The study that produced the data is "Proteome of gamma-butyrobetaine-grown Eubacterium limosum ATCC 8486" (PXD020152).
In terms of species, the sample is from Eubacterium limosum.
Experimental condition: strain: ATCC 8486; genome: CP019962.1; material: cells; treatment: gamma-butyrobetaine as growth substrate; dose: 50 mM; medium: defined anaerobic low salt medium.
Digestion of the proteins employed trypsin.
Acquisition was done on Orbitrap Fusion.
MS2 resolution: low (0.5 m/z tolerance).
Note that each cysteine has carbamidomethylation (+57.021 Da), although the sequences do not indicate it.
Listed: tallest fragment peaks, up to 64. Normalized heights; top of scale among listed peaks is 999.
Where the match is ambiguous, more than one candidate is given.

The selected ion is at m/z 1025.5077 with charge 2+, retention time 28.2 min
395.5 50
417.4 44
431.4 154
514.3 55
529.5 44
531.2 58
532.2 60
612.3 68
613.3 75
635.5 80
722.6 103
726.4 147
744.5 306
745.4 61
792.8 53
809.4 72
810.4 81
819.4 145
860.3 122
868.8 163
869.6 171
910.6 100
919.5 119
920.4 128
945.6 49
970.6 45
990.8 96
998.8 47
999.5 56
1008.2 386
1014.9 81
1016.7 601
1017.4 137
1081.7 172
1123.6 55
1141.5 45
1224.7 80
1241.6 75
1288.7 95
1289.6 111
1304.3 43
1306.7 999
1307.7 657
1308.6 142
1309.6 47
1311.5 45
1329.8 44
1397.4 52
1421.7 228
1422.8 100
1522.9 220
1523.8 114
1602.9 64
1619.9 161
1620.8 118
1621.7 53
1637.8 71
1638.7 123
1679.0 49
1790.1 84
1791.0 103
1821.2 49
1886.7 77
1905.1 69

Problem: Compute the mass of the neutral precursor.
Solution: Neutral mass: 2049.001 Da; formula: (m/z − 1.00728) × 2.

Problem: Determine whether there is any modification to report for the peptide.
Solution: None.

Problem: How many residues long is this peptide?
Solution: Its length is 20 residues.

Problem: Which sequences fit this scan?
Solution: VLTVDTDPQGNTSSGFGINK (confidence 0.99)

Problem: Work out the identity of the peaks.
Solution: {"y4": 431.4, "y6": 635.5, "y7": 722.6, "y8": 809.4, "y9": 910.6, "y11": 1081.7, "y13": 1306.7, "y14": 1421.7, "y15": 1522.9, "y16": 1637.8, "y16++": 819.4, "y18++": 919.5, "b7": 744.5, "b12": 1241.6, "b16": 1619.9, "b18": 1790.1, "y13-H2O": 1288.7, "y16-H2O++": 810.4, "y17-H2O++": 860.3, "b4-H2O": 395.5, "b7-H2O": 726.4, "b11-NH3": 1123.6, "b12-NH3": 1224.7, "b16-NH3": 1602.9, "prec-H2O++": 1016.7, "prec-NH3++": 1017.4, "b7 iso1": 745.4, "y13 iso1": 1307.7, "y14 iso1": 1422.8, "y15 iso1": 1523.8, "b18 iso1": 1791.0}